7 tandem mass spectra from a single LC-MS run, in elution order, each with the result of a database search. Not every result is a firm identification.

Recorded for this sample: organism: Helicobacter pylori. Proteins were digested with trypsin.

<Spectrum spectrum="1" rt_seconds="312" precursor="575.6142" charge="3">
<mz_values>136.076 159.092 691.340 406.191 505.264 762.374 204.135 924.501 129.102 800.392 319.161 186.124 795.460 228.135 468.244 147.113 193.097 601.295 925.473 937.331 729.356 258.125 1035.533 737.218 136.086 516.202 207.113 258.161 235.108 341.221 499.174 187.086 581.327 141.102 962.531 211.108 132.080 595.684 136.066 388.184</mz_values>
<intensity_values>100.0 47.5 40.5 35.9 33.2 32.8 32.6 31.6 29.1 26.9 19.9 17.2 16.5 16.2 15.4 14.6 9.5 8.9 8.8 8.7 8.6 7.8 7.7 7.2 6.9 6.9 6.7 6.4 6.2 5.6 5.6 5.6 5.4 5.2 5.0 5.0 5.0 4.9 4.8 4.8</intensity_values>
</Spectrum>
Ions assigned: 147.113 [y1]; 204.135 [y2]; 319.161 [y3]; 406.191 [y4]; 505.264 [y5]; 691.340 [y6]; 762.374 [y7]; 186.124 [b1]; 601.295 [b5]; 729.356 [b6]; 800.392 [b7]; 129.102 [y1-H2O]; 388.184 [y4-H2O]; 207.113 [int AY-CO]; 235.108 [int AY]; 258.125 [int AW]; 136.076 [imm. Y]; 159.092 [imm. W]
Possible identities:
  [Carbamidomethyl]-KVNSDQAYAWVSDGK, probability 0.45
  K[Carbamidomethyl]VNSDQAYAWVSDGK, probability 0.20
  KVNSD[Carbamidomethyl]QAYAWVSDGK, probability 0.15
  other, probability 0.20
These differ only in where the modification sits.

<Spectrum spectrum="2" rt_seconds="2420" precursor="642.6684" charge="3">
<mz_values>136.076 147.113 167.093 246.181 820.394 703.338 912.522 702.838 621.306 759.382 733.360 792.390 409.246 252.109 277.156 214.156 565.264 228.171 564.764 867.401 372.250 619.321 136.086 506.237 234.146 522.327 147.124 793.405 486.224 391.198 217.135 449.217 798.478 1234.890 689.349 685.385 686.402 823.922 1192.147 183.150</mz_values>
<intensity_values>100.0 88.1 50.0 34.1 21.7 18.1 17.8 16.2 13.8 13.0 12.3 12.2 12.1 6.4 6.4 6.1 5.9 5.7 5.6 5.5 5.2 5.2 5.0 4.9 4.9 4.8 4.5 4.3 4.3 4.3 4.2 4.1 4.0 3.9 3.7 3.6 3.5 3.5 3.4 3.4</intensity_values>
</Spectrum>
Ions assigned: 147.113 [y1]; 246.181 [y2]; 409.246 [y3]; 522.327 [y4]; 798.478 [y6]; 912.522 [y7]; 449.217 [b3]; 506.237 [b4]; 619.321 [b5]; 733.360 [b6]; 820.394 [b7]; 564.764 [b9++]; 621.306 [b10++]; 702.838 [b11++]; 759.382 [b12++]; 228.171 [y2-H2O]; 277.156 [int LY]; 391.198 [int NLY]; 136.076 [imm. Y]; 565.264 [b9++ 13C]; 703.338 [b11++ 13C]
Possible identities:
  RYEGINSH[Carbamidomethyl]NLYLYVK, probability 0.90
Modifications: carbamidomethylation on H8 | Calculated mass: 1924.9795 Da | Precursor error: +2.0 ppm | Intensity explained: 74% | Source protein: Large ribosomal subunit protein uL4 (rplD, Q9ZJR5) | Residues: 22-36 | Organism: Helicobacter pylori | Order taken from the database: R1-E3

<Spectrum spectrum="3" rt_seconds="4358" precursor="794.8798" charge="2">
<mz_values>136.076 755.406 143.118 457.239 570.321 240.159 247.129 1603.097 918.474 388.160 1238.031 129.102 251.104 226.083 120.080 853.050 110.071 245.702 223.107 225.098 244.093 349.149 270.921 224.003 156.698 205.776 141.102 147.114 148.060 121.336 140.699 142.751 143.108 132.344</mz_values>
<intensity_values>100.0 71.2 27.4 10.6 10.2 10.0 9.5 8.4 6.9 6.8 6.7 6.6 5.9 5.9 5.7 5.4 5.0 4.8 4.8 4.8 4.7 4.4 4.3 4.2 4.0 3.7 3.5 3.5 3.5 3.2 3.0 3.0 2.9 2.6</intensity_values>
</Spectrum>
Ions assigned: 148.060 [y1]; 247.129 [y2]; 457.239 [b4]; 570.321 [b5]; 755.406 [b7]; 918.474 [b8]; 143.118 [a1]; 223.107 [int YS-CO]; 251.104 [int YS]; 349.149 [int NAY]; 136.076 [imm. Y]
Possible identities:
  [Carbamidomethyl]-INTAINAYYSSSVE, probability 0.40
  other, probability 0.60

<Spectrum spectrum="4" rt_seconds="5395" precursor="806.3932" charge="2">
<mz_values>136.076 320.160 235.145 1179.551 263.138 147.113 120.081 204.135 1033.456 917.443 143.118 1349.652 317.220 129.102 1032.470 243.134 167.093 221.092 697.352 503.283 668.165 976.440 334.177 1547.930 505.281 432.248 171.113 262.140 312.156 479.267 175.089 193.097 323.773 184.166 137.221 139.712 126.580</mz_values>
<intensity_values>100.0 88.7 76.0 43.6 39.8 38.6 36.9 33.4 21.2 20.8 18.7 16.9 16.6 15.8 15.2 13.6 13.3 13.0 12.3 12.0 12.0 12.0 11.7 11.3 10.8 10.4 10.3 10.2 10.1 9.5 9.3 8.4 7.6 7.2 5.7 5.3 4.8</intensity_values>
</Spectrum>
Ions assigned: 147.113 [y1]; 204.135 [y2]; 317.220 [y3]; 432.248 [y4]; 503.283 [y5]; 697.352 [y6]; 917.443 [y8]; 1032.470 [y9]; 1179.551 [y10]; 1349.652 [y12]; 263.138 [b2]; 320.160 [b3]; 129.102 [y1-H2O]; 235.145 [a2]; 143.118 [int GL-CO]; 171.113 [int GL]; 193.097 [int YG-CO]; 221.092 [int YG]; 334.177 [int YGL]; 120.081 [imm. F]; 136.076 [imm. Y]
Possible identities:
  VYGLFDYGH[Carbamidomethyl]ADLGK, probability 0.70
  other, probability 0.30

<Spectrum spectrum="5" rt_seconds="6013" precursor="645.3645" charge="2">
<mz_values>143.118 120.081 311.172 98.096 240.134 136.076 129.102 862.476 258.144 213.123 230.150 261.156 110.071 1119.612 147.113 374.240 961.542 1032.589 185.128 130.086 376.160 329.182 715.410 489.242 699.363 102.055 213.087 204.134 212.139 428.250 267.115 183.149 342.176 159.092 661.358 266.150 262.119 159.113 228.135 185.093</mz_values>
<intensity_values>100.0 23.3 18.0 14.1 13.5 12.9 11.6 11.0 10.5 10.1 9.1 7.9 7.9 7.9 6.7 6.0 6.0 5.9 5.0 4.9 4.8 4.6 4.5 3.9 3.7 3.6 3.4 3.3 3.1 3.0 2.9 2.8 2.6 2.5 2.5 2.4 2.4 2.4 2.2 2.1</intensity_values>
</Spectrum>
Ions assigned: 147.113 [y1]; 261.156 [y2]; 374.240 [y3]; 715.410 [y6]; 862.476 [y7]; 961.542 [y8]; 1032.589 [y9]; 1119.612 [y10]; 258.144 [b2]; 329.182 [b3]; 428.250 [b4]; 129.102 [y1-H2O]; 130.086 [y1-NH3]; 240.134 [b2-H2O]; 311.172 [b3-H2O]; 143.118 [a1]; 230.150 [a2]; 228.135 [int NI]; 262.119 [int FN]; 342.176 [int NNI]; 376.160 [int FNN]; 489.242 [int FNNI]; 120.081 [imm. F]
Possible identities:
  [Carbamidomethyl]-ISAVFNNILNK, probability 0.85
  other, probability 0.15
Modifications: carbamidomethylation on the N-terminus | Calculated mass: 1288.7139 Da | Precursor error: +0.4 ppm | Intensity explained: 76% | Order taken from the database: N6-I8

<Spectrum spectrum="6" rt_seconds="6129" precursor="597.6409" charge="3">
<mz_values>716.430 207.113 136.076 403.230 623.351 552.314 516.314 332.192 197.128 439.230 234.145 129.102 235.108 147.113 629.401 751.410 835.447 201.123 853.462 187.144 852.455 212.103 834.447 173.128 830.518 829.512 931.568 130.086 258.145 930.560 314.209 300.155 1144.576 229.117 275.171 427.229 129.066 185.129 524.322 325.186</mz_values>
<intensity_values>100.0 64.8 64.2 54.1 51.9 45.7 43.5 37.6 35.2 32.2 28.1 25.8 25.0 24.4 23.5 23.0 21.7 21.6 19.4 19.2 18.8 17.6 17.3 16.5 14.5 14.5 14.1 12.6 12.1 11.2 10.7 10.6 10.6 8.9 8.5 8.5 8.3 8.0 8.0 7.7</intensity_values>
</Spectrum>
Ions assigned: 147.113 [y1]; 234.145 [y2]; 1144.576 [y10]; 235.108 [b2]; 129.102 [y1-H2O]; 130.086 [y1-NH3]; 207.113 [a2]; 300.155 [int LDA]; 136.076 [imm. Y]
Possible identities:
  AYLDALGNDH[Carbamidomethyl]IAFVSK, probability 0.30
  AYLDALGND[Carbamidomethyl]HIAFVSK, probability 0.10
  other, probability 0.60
These differ only in where the modification sits.

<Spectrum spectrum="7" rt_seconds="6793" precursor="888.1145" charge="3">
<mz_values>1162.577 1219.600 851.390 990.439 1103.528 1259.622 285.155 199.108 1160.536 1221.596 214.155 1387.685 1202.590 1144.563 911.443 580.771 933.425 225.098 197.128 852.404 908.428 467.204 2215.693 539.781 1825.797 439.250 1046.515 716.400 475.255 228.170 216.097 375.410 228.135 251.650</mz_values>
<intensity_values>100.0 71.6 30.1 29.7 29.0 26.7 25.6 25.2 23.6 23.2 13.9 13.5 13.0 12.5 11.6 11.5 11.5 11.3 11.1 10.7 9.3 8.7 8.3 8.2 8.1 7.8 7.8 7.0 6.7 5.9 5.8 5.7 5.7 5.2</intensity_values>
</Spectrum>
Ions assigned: 851.390 [y6]; 1162.577 [y9]; 1219.600 [y20++]; 225.098 [b2]; 467.204 [b4]; 990.439 [b8]; 1103.528 [b9]; 1160.536 [b10]; 580.771 [b10++]; 1259.622 [b11]; 1387.685 [b12]; 1144.563 [y9-H2O]; 199.108 [int PT]; 216.097 [int NT]; 228.135 [int VQ]; 285.155 [int GVQ]; 475.255 [int PTIY]
Possible identities:
  SHNQH[Carbamidomethyl]SIEIGVQIPTIYNTYYK, probability 0.30
  SHNQHSIE[Carbamidomethyl]IGVQIPTIYNTYYK, probability 0.10
  other, probability 0.60
These differ only in where the modification sits.